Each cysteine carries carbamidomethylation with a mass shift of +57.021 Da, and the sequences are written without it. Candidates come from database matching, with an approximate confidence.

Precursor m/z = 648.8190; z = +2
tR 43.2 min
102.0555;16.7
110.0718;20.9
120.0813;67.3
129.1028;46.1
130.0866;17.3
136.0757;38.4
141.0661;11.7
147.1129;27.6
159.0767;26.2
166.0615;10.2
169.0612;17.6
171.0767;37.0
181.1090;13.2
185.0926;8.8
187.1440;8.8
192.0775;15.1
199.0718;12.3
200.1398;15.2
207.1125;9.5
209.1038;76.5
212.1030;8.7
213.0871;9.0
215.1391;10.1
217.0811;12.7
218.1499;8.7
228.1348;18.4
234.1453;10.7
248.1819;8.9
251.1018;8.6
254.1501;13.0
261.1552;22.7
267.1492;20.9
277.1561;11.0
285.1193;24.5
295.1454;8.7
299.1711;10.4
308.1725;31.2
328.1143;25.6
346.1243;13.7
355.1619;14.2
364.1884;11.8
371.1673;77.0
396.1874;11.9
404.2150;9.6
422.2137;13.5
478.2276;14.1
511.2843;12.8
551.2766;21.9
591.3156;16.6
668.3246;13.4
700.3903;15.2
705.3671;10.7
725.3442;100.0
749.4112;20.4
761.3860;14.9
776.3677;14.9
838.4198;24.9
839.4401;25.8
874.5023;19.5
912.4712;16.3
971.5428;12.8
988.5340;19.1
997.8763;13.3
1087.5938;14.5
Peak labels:
a_1 102.06
Imm-F 120.08
y_1-H2O 129.10
y_1-NH3 130.09
y_1 147.11
b_2-H2O 199.07
b_2 217.08
internal LGG 228.13
y_2 234.15
b_3-H2O 328.11
b_3 346.12
y_6 668.32
y_7 725.34
y_8 838.42
Ranking: {"ESELLGGTFESK": 0.99}
Mods: none
Monoisotopic mass: 1295.6245 Da
Precursor error: -0.8 ppm
Bond coverage: 7 of 11
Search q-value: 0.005
Neutral mass: 1295.623 Da
Likely also present: AHVNPEQFLLK (2+, m/z 648.36): b_2 209.10, b_3 308.17, b_4 422.21, b_7 776.37, y_7 874.50

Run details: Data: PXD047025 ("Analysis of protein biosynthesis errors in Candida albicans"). The sample derives from Candida albicans. Sample details: strain: T0; genotype: wild type; material: cells; medium: YPD; time: exponential phase (OD 1.0-1.5). Digestion of the proteins employed trypsin. These spectra were measured on Q Exactive.